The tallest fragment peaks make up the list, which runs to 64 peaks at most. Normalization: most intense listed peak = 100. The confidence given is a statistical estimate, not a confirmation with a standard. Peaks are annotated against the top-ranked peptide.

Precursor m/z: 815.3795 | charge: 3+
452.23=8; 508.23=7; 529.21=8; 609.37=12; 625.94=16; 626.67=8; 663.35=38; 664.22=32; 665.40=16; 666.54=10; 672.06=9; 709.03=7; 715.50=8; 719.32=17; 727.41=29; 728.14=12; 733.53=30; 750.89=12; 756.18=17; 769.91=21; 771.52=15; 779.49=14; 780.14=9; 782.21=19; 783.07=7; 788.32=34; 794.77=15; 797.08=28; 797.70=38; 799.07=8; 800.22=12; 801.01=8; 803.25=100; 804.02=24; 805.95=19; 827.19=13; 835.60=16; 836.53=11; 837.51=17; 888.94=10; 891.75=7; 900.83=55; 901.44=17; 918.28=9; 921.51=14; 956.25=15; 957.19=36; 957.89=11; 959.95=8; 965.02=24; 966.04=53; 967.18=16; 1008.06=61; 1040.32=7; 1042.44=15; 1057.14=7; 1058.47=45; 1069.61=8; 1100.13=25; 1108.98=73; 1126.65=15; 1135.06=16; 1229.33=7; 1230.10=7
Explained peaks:
508.23 → y4
609.37 → y5
756.18 → y6
827.19 → y7
956.25 → y8
529.21 → y9^2
719.32 → y12^2
769.91 → y13^2
900.83 → y15^2
957.19 → y16^2
1008.06 → y17^2
1058.47 → y18^2
1108.98 → y19^2
1042.44 → b18^2
1040.32 → y9-NH3
959.95 → b17-H2O^2
1126.65 → b20-H2O^2 or b10-H2O
Top hit: LNTTTIYVTHDQTEAM[Oxidation]TM[Oxidation]ADR
P(correct): 99%
Calculated monoisotopic mass: 2443.0995 Da; Precursor mass error: +7.0 ppm; Explained intensity: 33%; Bonds covered: 14 of 20; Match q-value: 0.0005; Source protein: Carbohydrate ABC transporter ATP-binding protein (CUT1 family) (C8U37_11175, A0A2T5IJI8); Protein positions: 185-205; Organism: Trichococcus patagoniensis; Order taken from the database: L1-N2, Y7-V8, H10-Q12, A19-R21

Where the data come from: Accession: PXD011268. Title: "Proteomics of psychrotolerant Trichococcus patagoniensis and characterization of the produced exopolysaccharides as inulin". This sample is of Trichococcus patagoniensis origin. The proteins had been digested by trypsin. The instrument was LTQ Orbitrap, and the fragmentation method was CID. Fragment masses are of low resolution, good to about 0.5 m/z.